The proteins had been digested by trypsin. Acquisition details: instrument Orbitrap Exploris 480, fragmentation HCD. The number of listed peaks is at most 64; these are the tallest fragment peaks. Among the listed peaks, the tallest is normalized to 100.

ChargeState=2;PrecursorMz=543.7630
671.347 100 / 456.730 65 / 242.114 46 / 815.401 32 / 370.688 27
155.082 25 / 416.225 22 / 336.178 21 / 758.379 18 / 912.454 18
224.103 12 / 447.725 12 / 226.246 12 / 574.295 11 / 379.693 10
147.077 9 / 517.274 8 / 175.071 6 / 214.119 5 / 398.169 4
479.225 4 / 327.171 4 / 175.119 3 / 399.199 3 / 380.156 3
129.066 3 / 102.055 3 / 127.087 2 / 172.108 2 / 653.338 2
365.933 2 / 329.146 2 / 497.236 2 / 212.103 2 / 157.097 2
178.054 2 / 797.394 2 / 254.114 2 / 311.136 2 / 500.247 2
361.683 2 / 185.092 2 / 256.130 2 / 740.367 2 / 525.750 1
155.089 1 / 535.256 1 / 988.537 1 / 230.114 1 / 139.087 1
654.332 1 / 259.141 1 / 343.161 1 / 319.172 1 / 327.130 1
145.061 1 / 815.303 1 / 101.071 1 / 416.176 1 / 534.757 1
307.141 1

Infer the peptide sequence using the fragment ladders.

The neutral mass of the precursor (m/z 543.7630, 2+) is 1085.511 Da.

y ladder, read from the C-terminal end, beginning with water plus a proton (19.018):
y1 175.119: +156.101 = R
y3 319.172: +144.053 = a mass that would fit G + S
y4 416.225: +97.053 = P
y5 517.274: +101.049 = T
y6 574.295: +57.021 = G
y7 671.347: +97.052 = P
y8 758.379: +87.032 = S
y9 815.401: +57.022 = G
y10 912.454: +97.053 = P
The gap from the last y ion to the whole peptide (MH+) is 174.06, which corresponds to a mass that would fit S + S

b-ion series, N-terminus onward, starting at 1.007 (a proton):
b2 175.071: +174.064 = a mass that would fit S + S
b4 329.146: +154.075 = a mass that would fit G + P
b5 416.176: +87.030 = S

Result: <gap 174.064>PGSPGTP<gap 144.053>R, incomplete where a mass is shown.

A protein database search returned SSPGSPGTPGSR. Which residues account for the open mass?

Gap 174.064 -> SS (174.064)
Gap 144.053 -> GS (144.053)
Peptide mass: 1085.510 Da (calculated).

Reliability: secure, 99%
Assigned peaks:
- y1, 175.119
- y3, 319.172
- y4, 416.225
- y5, 517.274
- y6, 574.295
- y7, 671.347
- y7++, 336.178
- y8, 758.379
- y8++, 379.693
- y9, 815.401
- y10, 912.454
- y10++, 456.730
- y11++, 500.247
- b2, 175.071
- b4, 329.146
- b5, 416.176
- y4-NH3, 399.199
- y7-H2O, 653.338
- y7-H2O++, 327.171
- y8-H2O, 740.367
- y8-H2O++, 370.688
- y9-H2O, 797.394
- y10-H2O++, 447.725
- b3-H2O, 254.114
- b4-H2O, 311.136
- b5-H2O, 398.169
- a2, 147.077
- precursor-H2O++, 534.757
- int. PG-CO, 127.087
- int. GS, 145.061
- int. PG, 155.082
- int. SP-CO, 157.097
- int. SP, 185.092
- int. SPG-H2O, 224.103
- int. SPG, 242.114
- int. PGT, 256.130
- int. SPGT, 343.161
- int. PGSPGT, 497.236
- precursor-H2O++ isotope, 535.256